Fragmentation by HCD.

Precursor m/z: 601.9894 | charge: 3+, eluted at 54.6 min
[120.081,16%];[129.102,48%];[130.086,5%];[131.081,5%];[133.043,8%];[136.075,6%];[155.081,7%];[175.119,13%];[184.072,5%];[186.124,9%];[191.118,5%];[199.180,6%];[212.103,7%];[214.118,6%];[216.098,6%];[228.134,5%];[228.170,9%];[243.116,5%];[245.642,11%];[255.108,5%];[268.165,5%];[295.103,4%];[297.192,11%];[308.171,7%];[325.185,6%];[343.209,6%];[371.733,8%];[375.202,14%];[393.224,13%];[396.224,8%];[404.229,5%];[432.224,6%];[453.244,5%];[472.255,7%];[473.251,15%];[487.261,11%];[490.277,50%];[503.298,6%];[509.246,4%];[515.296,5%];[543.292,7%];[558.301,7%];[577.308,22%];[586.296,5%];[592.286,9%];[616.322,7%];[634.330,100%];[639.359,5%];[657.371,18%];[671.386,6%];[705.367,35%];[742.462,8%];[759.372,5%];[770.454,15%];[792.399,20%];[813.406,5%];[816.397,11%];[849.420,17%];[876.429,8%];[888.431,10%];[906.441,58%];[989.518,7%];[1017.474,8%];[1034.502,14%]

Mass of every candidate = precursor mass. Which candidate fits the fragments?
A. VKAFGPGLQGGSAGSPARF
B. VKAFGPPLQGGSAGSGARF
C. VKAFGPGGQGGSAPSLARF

Candidate A.

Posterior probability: 0.98
Interpreted peaks:
y3: 393.22
y4: 490.28
y4 2+: 245.64
y5: 577.31
y6: 634.33
y7: 705.37
y8: 792.40
y9: 849.42
y10: 906.44
y11: 1034.50
b2: 228.17
b5: 503.30
b7: 657.37
b8: 770.45
y4-NH3: 473.25
y6-H2O: 616.32
y10-H2O: 888.43
y11-NH3: 1017.47
b7-H2O: 639.36
a8: 742.46
int. GP: 155.08
int. GPG: 212.10
int. GSA: 216.10
int. PGL: 268.17
int. GPGL: 325.19
int. PGLQ: 396.22
int. KAFG: 404.23
int. PGLQG: 453.24
immonium F: 120.08